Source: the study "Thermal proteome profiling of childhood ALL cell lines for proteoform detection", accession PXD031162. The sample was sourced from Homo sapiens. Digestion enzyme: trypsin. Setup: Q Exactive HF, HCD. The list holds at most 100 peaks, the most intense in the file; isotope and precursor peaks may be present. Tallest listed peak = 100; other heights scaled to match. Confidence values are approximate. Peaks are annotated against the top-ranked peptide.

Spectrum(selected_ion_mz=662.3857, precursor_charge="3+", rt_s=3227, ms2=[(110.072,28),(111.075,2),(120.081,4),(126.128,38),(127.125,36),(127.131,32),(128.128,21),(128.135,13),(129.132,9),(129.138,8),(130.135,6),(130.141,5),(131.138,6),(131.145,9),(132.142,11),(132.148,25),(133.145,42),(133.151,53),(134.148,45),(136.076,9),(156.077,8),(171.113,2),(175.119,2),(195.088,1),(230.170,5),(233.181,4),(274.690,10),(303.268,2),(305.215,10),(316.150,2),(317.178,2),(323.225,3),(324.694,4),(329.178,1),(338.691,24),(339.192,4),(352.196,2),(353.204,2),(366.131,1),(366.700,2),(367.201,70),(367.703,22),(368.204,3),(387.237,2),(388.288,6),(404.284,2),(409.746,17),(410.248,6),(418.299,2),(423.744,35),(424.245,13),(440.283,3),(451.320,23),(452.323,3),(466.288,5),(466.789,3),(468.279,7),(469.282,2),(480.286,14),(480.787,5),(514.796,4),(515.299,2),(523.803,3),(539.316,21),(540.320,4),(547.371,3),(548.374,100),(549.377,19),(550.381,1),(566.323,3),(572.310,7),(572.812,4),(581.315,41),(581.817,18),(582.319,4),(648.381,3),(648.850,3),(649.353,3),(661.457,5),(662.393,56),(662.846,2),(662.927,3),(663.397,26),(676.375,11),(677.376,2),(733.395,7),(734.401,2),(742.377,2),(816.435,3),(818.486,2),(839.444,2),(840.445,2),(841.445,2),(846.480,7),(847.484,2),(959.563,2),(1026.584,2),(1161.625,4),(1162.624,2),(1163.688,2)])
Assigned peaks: 451.320 (y(1) +K[+304.2071]), 548.374 (y(2) +P), 274.690 (y(2) 2+), 1026.584 (y(6)), 468.279 (b(1) +[+304.2071]-Y), 539.316 (b(2) +A), 676.375 (b(3) +H), 338.691 (b(3) 2+), 733.395 (b(4) +G), 367.201 (b(4) 2+), 846.480 (b(5) +L), 423.744 (b(5) 2+), 959.563 (b(6) +I), 480.286 (b(6) 2+), 523.803 (b(7) 2+ +S), 1161.625 (b(8) +D), 581.315 (b(8) 2+), 514.796 (b(7)-H2O 2+), 572.310 (b(8)-H2O 2+), 440.283 (a(1)), 648.381 (a(3)), 818.486 (a(5)), 171.113 (internal GL), 195.088 (internal HG), 316.150 (internal ISD), 366.131 (internal SDY), 110.072 (immonium H), 136.076 (immonium Y), 305.215 (tag ion), 126.128 (reporter), 127.125 (reporter), 127.131 (reporter), 128.128 (reporter), 128.135 (reporter), 129.132 (reporter), 129.138 (reporter), 130.135 (reporter), 130.141 (reporter), 131.138 (reporter), 131.145 (reporter), 132.142 (reporter), 132.148 (reporter), 133.145 (reporter), 133.151 (reporter), 134.148 (reporter), 111.075 (immonium H isotope), 339.192 (b(3) 2+ isotope), 367.703 (b(4) 2+ isotope), 368.204 (b(4) 2+ 2nd isotope), 424.245 (b(5) 2+ isotope), 452.323 (y(1) isotope), 469.282 (b(1) isotope), 480.787 (b(6) 2+ isotope), 515.299 (b(7)-H2O 2+ isotope), 540.320 (b(2) isotope), 549.377 (y(2) isotope), 550.381 (y(2) 2nd isotope), 572.812 (b(8)-H2O 2+ isotope), 581.817 (b(8) 2+ isotope), 582.319 (b(8) 2+ 2nd isotope), 677.376 (b(3) isotope), 734.401 (b(4) isotope), 847.484 (b(5) isotope), 1162.624 (b(8) isotope)
Candidates, best first:
* [+304.2071]-YAHGLISDYIPK[+304.2071] [99%]
Error: +3.7 ppm; Explained intensity: 82%; Backbone bonds with an ion: 10 of 11; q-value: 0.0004; Source protein: Ribonuclease H2 subunit B (RNASEH2B, Q5TBB1); Location: 211-222; Species: Homo sapiens; Observed mass: 1984.135 Da; Stretches of unproven order: Y9-I10